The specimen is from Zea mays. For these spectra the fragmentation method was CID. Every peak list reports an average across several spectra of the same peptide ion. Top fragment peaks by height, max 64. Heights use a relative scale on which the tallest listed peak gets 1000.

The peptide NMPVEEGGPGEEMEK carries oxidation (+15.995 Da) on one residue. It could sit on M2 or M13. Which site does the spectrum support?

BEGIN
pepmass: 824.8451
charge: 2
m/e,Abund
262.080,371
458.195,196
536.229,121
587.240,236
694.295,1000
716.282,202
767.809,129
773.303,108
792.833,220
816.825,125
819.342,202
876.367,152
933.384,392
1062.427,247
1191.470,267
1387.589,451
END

The modification sits at M2, so the peptide is NM[Oxidation]PVEEGGPGEEMEK. M2, not M13, is consistent with y(13)^2 at 694.295, y(9) at 933.384 and y(13) at 1387.589.

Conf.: 99%
Assigned peaks: 694.295 y(13)^2 | 1387.589 y(13) | 933.384 y(9) | 262.080 b(2) | 1191.470 y(11) | 1062.427 y(10) | 587.240 b(5) | 792.833 p-CH4SO^2 | 819.342 y(7) | 716.282 b(6) | 458.195 b(4) | 876.367 y(8) | 767.809 y(14)^2 | 536.229 y(4) | 773.303 b(7)